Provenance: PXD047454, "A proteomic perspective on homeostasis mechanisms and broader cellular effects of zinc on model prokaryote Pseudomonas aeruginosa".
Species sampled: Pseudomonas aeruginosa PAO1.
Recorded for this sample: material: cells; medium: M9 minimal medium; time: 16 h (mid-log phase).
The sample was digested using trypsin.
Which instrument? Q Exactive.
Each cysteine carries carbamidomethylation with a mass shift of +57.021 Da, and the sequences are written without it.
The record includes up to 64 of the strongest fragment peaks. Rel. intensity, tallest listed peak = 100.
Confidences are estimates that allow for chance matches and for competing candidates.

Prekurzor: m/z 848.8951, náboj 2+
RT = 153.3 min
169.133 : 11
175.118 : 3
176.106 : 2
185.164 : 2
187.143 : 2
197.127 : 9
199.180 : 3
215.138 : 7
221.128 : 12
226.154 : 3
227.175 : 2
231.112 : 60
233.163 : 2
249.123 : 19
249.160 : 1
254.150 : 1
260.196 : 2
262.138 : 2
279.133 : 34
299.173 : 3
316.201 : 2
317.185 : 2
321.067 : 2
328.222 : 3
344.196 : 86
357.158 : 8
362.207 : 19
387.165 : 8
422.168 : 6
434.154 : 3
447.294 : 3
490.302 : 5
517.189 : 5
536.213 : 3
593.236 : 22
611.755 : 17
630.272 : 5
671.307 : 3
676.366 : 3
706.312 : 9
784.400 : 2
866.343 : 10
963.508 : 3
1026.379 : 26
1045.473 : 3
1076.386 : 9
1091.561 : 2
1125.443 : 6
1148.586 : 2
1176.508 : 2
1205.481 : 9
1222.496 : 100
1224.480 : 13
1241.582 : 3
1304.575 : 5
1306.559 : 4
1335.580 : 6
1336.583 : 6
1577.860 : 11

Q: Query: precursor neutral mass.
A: 1695.776 Da, obtained as 2 × (m/z − 1.00728).

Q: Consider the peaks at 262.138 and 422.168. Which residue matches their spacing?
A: A residue mass of 160.031, that of cysteine (C) with carbamidomethylation, matches the observed gap of 160.030.

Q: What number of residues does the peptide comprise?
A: Number of residues: 14.

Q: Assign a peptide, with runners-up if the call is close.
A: FTLLPVCCLGNCDK
Confidence: near certain, 99%

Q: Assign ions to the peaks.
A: 169.133 is internal PV-CO; 187.143 is internal TL-CO; 197.127 is internal PV; 199.180 is internal LL-CO; 215.138 is internal TL; 221.128 is a2; 227.175 is internal LL; 231.112 is b2-H2O; 249.123 is b2; 262.138 is y2; 321.067 is internal CC; 328.222 is internal TLL; 344.196 is b3-H2O; 357.158 is internal PVC; 362.207 is b3; 422.168 is y3; 434.154 is internal CCL; 517.189 is internal PVCC; 536.213 is y4; 593.236 is y5; 611.755 is y10++; 630.272 is internal PVCCL; 706.312 is y6; 866.343 is y7; 1026.379 is y8; 1125.443 is y9; 1205.481 is y10-NH3; 1222.496 is y10; 1335.580 is y11; 1336.583 is y11 13C

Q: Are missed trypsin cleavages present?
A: None were missed.